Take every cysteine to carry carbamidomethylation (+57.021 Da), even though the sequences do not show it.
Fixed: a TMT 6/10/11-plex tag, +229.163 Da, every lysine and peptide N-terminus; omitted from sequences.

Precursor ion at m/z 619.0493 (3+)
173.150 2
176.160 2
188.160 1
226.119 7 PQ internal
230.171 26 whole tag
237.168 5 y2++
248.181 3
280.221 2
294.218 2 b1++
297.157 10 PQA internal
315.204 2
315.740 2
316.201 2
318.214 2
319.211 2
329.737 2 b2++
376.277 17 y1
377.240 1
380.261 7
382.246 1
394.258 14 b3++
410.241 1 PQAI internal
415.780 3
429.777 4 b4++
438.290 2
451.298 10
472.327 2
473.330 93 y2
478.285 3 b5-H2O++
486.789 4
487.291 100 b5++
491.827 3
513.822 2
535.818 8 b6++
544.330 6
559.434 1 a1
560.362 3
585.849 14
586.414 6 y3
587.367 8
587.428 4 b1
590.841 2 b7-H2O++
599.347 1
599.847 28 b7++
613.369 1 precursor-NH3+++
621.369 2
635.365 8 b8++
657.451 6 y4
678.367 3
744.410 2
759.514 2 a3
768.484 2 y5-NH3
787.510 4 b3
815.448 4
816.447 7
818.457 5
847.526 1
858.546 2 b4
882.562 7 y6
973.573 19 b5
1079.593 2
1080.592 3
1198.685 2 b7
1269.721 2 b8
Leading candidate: KAEADPQAIPK, probability 99%
Modified residues: only the fixed ones | Molecular formula: C75[13C]12H146N17[15N]3O23 | Calculated monoisotopic mass: 1854.1183 Da | Precursor error: +4.2 ppm | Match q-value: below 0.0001 | Species: Mus musculus | Observed mass: 1854.126 Da | Residues whose order the peaks leave open: none

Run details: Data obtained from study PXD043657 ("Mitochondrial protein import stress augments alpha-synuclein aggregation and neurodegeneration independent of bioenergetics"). Organism: Mus musculus. Experimental condition: material: spinal cord, Triton X-100 insoluble fraction; extract: 0.5% Triton X-100 insoluble fraction. The enzyme used for digestion was trypsin. Acquisition instrument: Orbitrap Fusion Lumos.